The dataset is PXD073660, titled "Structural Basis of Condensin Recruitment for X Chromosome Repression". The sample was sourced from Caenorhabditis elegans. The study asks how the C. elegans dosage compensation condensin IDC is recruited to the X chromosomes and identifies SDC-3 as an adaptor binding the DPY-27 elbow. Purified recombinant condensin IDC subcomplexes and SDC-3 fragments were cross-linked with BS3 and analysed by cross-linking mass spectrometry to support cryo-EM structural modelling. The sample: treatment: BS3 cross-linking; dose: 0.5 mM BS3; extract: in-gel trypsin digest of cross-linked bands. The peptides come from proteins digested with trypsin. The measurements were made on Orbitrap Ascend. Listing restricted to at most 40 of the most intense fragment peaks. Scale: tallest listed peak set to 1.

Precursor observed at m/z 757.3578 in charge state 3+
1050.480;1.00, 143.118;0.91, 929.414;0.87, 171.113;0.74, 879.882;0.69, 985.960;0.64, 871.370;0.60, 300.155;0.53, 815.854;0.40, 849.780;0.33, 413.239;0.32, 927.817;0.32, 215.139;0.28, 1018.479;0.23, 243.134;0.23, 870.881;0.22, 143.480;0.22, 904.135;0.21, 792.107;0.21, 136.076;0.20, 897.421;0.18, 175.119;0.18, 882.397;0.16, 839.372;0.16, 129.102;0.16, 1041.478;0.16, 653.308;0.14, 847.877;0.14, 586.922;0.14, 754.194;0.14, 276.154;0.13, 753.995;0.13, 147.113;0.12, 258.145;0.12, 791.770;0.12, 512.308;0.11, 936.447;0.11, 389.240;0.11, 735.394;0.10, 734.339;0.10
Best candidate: AVELVQM[Dioxidation]DEDKLM[Oxidation]EAMIEK (0.50); or AVELVQMDEDKLM[Oxidation]EAM[Dioxidation]IEK (0.30); or AVELVQM[Dioxidation]DEDKLMEAM[Oxidation]IEK (0.05)
Protein: Zinc finger protein sdc-3 (sdc-3, P34706)
Position in protein: 2035-2053
Organism: Caenorhabditis elegans
Neutral mass: 2269.052 Da
Labelled peaks for the leading candidate: y1 +K (147.113), y2 +E (276.154), y3 +I (389.240), y12++ (734.339), y13++ +M[Dioxidation] (815.854), y14++ +Q (879.882), y15++ +V (929.414), y16++ +L (985.960), y17++ +E (1050.480), b2 +AV (171.113), b3 +E (300.155), b4 +L (413.239), b5 +V (512.308), y1-H2O (129.102), y2-H2O (258.145), y14-H2O++ (870.881), y14-NH3++ (871.370), y15-CH4SO++ (897.421), y17-CH4SO++ (1018.479), y17-H2O++ (1041.478), a2 (143.118), int. EL-CO (215.139), int. EL (243.134)